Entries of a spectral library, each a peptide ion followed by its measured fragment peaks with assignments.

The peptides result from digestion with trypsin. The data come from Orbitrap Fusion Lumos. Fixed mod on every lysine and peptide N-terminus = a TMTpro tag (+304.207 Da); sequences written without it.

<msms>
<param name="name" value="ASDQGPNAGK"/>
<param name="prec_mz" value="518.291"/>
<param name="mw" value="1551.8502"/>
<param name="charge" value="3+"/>
<masses>167.081 184.108 212.103 224.102 226.819 230.169 238.118 266.114 269.124 280.653 283.140 295.139 305.214 323.134 348.258 364.680 373.193 376.252 382.199 387.228 388.289 395.740 415.739 422.211 430.724 445.273 451.320 456.231 463.284 465.235 478.740 480.311 508.341 523.265 560.300 578.311 579.378 589.364 595.337 658.382 659.368 676.395 678.376 688.359 693.421 704.391 706.369 728.350 745.375 746.365 763.390 773.445 790.473 830.469 847.496 857.422 863.453 874.460 876.452 878.461 879.486 880.472 909.461 974.488</masses>
<heights>0.08 0.06 0.24 0.04 0.14 0.07 0.04 0.03 0.08 0.06 0.07 0.07 0.11 0.06 0.05 0.06 0.07 0.30 0.08 0.15 0.09 0.09 0.08 0.03 0.03 0.07 0.35 0.03 0.18 0.03 0.03 0.05 1.00 0.05 0.06 0.68 0.45 0.06 0.19 0.01 0.03 0.22 0.10 0.03 0.22 0.10 0.45 0.06 0.08 0.14 0.69 0.06 0.05 0.03 0.01 0.01 0.02 0.06 0.08 0.05 0.01 0.17 0.02 0.01</heights>
<label>"" "int(PN-CO)" "int(PN)" "" "" "" "" "" "int(GPN)" "" "int(QGP)" "" "intact tag" "" "a1" "" "" "b1" "" "y5-NH3++" "" "y5++" "y6-NH3++" "" "" "b2-H2O" "y1" "" "b2" "" "" "" "y2" "" "b3-H2O" "b3" "y3" "" "" "" "" "y4-NH3" "a4" "b4-H2O" "y4" "" "b4" "" "b5-H2O" "b5-NH3" "b5" "y5-NH3" "y5" "y6-NH3" "y6" "" "" "" "" "" "" "" "" "b7"</label>
</msms>
ID confidence: secure, 99%